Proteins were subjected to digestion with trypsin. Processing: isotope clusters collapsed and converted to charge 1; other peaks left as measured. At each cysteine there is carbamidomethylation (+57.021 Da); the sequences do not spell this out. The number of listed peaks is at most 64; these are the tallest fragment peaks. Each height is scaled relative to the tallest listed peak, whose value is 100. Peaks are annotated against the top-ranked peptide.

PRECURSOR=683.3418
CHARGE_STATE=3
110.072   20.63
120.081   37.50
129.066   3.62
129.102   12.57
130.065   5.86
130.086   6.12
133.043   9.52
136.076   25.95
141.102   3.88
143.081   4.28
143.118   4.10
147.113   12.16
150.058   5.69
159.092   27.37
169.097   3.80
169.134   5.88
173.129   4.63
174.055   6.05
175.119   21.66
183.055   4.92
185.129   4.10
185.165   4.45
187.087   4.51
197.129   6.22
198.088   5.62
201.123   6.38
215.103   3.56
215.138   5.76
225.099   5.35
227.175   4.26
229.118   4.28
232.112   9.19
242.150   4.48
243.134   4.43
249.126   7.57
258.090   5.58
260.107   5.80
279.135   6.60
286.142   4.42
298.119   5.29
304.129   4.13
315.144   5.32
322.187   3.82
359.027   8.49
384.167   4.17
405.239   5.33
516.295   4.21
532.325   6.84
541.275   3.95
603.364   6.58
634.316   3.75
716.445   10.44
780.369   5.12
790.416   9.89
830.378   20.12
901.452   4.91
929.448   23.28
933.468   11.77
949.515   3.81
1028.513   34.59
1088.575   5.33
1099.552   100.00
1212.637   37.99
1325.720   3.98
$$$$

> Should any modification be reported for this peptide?
No, there is none to report.

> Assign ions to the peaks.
{"150.058": "y1", "249.126": "y2", "225.099": "b2", "830.378": "b7", "929.448": "b8", "1028.513": "b9", "1099.552": "b10", "1212.637": "b11", "1325.720": "b12", "541.275": "b10-H2O++", "901.452": "a8", "173.129": "internal SI-CO", "185.129": "internal AI", "201.123": "internal SI", "227.175": "internal II", "229.118": "internal EV", "232.112": "internal CV-CO", "260.107": "internal CV", "315.144": "internal WQ", "110.072": "immonium H", "133.043": "immonium C(cam)", "159.092": "immonium W"}

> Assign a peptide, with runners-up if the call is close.
HSIPEHEVVAIIWQCVM
Reliability: secure
Next best: none

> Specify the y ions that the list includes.
y1 and y2.